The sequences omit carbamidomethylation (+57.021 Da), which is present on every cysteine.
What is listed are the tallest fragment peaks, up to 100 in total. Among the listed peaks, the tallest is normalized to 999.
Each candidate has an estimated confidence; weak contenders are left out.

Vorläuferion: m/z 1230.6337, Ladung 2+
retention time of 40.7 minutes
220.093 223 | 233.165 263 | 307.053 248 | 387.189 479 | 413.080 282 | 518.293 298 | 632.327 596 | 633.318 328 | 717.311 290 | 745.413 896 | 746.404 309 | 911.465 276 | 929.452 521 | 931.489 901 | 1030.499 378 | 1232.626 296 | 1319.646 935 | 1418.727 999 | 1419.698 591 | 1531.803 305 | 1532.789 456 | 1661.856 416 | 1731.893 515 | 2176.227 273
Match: IVTGEQTAELVSDSVWLNIEEK
Match confidence: 90%
PTMs: none
Theoretical neutral mass: 2459.2431 Da
Precursor mass error: +3.9 ppm
Matched intensity: 61%
Backbone bonds with an ion: 8 of 21
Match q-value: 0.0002
Precursor neutral mass: 2459.253 Da
Stretches of unproven order: I1-T7, A8-E9, D13-V15, N18-K22
Ions assigned:
* 387.189 = y3-H2O
* 632.327 = y5
* 745.413 = y6
* 911.465 = b9-H2O
* 929.452 = b9
* 931.489 = y7
* 1232.626 = y10
* 1319.646 = y11
* 1418.727 = y12
* 1531.803 = y13
* 1731.893 = y15

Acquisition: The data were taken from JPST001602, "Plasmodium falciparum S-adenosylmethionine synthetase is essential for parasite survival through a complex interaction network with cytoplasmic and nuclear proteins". Conditions of this sample: organism: Plasmodium falciparum; strain: NF54; extract: streptavidin pull-down of biotinylated proteins; method: nanoLC-MS/MS Orbitrap Exploris 480 DDA positive mode. The proteins underwent trypsin digestion. Ion dissociation was performed by HCD.